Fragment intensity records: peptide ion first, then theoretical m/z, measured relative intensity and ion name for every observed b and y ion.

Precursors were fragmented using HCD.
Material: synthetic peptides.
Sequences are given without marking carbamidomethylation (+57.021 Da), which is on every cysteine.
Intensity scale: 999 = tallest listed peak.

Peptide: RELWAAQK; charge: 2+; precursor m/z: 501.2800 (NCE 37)
```text
'855.45','199' (b7)
'727.39','787' (b6)
'656.35','999' (b5)
'603.32','18' (y5)
'585.31','395' (b4)
'417.25','38' (y4)
'399.24','126' (b3)
'346.21','79' (y3)
'328.68','21' (b5^2+)
'293.16','64' (b4^2+)
'286.15','69' (b2)
'275.17','70' (y2)
'147.11','316' (y1)
```

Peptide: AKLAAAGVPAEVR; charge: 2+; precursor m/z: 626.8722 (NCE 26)
```text
'1078.63','14' (b12)
'1053.61','617' (y11)
'979.56','65' (b11)
'940.52','799' (y10)
'869.48','758' (y9)
'850.51','6' (b10)
'798.45','812' (y8)
'727.41','999' (y7)
'682.42','387' (b8)
'670.39','169' (y6)
'591.35','186' (y12^2+)
'583.36','100' (b7)
'571.32','945' (y5)
'526.33','431' (b6)
'474.27','16' (y4)
'470.76','4' (y10^2+)
'455.30','426' (b5)
'435.25','7' (y9^2+)
'403.23','14' (y3)
'384.26','444' (b4)
'313.22','496' (b3)
'274.19','309' (y2)
'200.14','762' (b2)
'175.12','79' (y1)
```

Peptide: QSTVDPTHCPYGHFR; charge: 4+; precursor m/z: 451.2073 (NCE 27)
```text
'936.41','98' (y7)
'776.38','214' (y6)
'743.34','76' (y12^2+)
'693.80','293' (y11^2+)
'679.33','59' (y5)
'636.29','473' (y10^2+)
'587.76','173' (y9^2+)
'537.24','315' (y8^2+)
'529.58','44' (y13^3+)
'516.27','202' (y4)
'495.89','68' (y12^3+)
'468.71','178' (y7^2+)
'462.87','523' (y11^3+)
'459.25','55' (y3)
'424.53','999' (y10^3+)
'392.18','45' (y9^3+)
'388.70','73' (y6^2+)
'358.50','108' (y8^3+)
'322.19','86' (y2)
'258.64','41' (y4^2+)
'230.13','68' (y3^2+)
'216.10','29' (b2)
'175.12','58' (y1)
```

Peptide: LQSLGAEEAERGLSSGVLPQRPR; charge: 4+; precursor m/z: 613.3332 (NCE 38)
```text
'1005.03','137' (y19^2+)
'976.52','33' (y18^2+)
'941.00','34' (y17^2+)
'876.48','47' (y16^2+)
'811.96','49' (y15^2+)
'779.75','45' (y22^3+)
'766.47','46' (y6)
'737.06','999' (y21^3+)
'727.05','19' (b21^3+)
'711.92','37' (y13^2+)
'708.05','288' (y20^3+)
'699.37','15' (b7)
'670.36','663' (y19^3+)
'653.38','257' (y5)
'651.35','149' (y18^3+)
'633.87','54' (y12^2+)
'627.67','106' (y17^3+)
'584.66','91' (y16^3+)
'556.33','17' (y4)
'548.81','43' (y10^2+)
'541.64','73' (y15^3+)
'505.30','37' (y9^2+)
'474.95','52' (y13^3+)
'461.78','24' (y8^2+)
'383.74','75' (y6^2+)
'329.18','127' (b3)
'327.20','153' (y5^2+)
'272.17','71' (y2)
'242.15','318' (b2)
'175.12','64' (y1)
```

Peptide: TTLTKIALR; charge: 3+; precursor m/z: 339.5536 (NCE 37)
```text
'814.55','22' (y7)
'701.47','477' (y6)
'600.42','374' (y5)
'472.32','999' (y4)
'407.78','10' (y7^2+)
'359.24','657' (y3)
'351.24','24' (y6^2+)
'316.19','8' (b3)
'300.71','46' (y5^2+)
'288.20','152' (y2)
'203.10','69' (b2)
'175.12','478' (y1)
```

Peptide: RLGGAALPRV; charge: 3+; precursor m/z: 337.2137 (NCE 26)
```text
'639.39','18' (b7)
'626.40','3' (y6)
'555.36','88' (y5)
'526.31','763' (b6)
'484.32','145' (y4)
'455.27','321' (b5)
'384.24','147' (b4)
'371.24','999' (y3)
'327.21','10' (b3)
'274.19','20' (y2)
'270.19','5' (b2)
'263.66','4' (b6^2+)
'242.67','10' (y4^2+)
'228.14','3' (b5^2+)
'186.12','69' (y3^2+)
'118.09','5' (y1)
```

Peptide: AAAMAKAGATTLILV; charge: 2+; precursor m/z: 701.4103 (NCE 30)
```text
'1171.65','402' (b13)
'1058.57','999' (b12)
'945.48','606' (b11)
'844.43','123' (b10)
'743.39','68' (b9)
'672.35','49' (b8)
'615.33','126' (b7)
'586.33','99' (b13^2+)
'544.29','50' (b6)
'529.79','290' (b12^2+)
'473.24','352' (b11^2+)
'416.20','111' (b5)
'345.16','136' (b4)
'344.25','62' (y3)
'231.17','829' (y2)
'214.12','163' (b3)
'143.08','116' (b2)
'118.09','44' (y1)
```

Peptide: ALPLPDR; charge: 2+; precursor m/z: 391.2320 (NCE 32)
```text
'597.34','600' (y5)
'500.28','156' (y4)
'387.20','999' (y3)
'299.17','97' (y5^2+)
'290.15','15' (y2)
'282.18','5' (b3)
'250.65','3' (y4^2+)
'185.13','77' (b2)
'175.12','311' (y1)
```